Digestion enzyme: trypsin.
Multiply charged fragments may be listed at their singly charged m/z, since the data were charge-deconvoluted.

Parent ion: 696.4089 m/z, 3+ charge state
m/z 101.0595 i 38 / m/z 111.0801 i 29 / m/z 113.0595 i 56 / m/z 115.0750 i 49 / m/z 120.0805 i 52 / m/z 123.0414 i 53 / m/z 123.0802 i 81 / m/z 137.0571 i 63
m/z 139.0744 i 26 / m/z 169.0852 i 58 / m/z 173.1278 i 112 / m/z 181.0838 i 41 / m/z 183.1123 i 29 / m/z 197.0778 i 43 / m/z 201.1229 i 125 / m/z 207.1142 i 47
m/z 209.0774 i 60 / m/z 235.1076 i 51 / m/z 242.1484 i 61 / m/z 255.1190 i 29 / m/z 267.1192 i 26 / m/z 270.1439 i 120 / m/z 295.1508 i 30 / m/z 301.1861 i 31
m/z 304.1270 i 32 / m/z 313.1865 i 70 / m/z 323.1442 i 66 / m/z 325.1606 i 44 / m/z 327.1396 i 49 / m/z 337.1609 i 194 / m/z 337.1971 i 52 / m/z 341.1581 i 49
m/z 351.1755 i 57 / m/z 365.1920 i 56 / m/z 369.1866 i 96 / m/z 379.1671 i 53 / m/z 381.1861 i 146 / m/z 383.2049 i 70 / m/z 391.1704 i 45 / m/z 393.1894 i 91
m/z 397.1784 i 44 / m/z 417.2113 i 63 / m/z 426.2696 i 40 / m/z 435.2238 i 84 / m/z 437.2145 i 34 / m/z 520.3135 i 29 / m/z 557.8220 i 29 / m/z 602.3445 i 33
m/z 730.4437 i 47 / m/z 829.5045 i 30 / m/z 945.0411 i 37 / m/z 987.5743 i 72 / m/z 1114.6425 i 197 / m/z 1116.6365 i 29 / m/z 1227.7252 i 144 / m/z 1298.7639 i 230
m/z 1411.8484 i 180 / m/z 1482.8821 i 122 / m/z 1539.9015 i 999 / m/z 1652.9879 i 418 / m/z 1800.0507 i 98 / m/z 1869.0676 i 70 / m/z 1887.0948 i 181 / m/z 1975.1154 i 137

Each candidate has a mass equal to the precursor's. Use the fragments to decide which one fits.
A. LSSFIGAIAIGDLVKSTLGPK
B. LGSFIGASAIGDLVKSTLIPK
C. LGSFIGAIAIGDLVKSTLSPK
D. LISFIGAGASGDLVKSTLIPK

Candidate A, LSSFIGAIAIGDLVKSTLGPK.

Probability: 0.99
Assignments: y3 301.1861, y6 602.3445, y7 730.4437, y8 829.5045, y11 1114.6425, y11^2 557.8220, y12 1227.7252, y13 1298.7639, y14 1411.8484, y15 1482.8821, y16 1539.9015, y17 1652.9879, y18 1800.0507, y19 1887.0948, b2 201.1229, b4 435.2238, y10-H2O^2 520.3135, y19-H2O 1869.0676, b2-H2O 183.1123, b3-H2O 270.1439, b4-H2O 417.2113, a2 173.1278, internal SF-CO 207.1142, internal SF 235.1076, internal IGA 242.1484, internal GAIA 313.1865, immonium F 120.0805